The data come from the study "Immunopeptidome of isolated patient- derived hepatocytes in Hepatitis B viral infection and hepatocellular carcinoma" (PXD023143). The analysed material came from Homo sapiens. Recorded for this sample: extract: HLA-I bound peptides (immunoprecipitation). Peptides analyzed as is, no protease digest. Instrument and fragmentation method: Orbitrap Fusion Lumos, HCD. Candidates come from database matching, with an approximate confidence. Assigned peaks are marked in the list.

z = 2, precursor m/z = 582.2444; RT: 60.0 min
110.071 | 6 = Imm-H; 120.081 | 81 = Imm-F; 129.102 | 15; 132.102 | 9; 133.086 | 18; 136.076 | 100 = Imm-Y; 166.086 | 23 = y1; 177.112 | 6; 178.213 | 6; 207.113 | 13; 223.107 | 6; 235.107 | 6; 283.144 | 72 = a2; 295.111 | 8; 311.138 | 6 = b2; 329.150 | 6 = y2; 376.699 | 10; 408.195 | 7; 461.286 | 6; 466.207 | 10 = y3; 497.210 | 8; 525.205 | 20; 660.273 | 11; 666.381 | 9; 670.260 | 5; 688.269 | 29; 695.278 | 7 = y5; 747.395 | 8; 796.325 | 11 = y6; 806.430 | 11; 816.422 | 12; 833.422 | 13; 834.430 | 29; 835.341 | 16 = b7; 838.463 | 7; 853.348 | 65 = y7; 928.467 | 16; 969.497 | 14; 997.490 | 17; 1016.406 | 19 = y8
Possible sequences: {"FYGTNDHYF": 0.99}
Molecular formula: C56H66N12O16 | Precursor mass error: +2.0 ppm | Cleavages seen: 7 of 8 | Protein: Serum paraoxonase/arylesterase 1 (PON1, P27169) | Residues: 178-186 | Precursor neutral mass: 1162.474 Da | Stretches of unproven order: N5-D6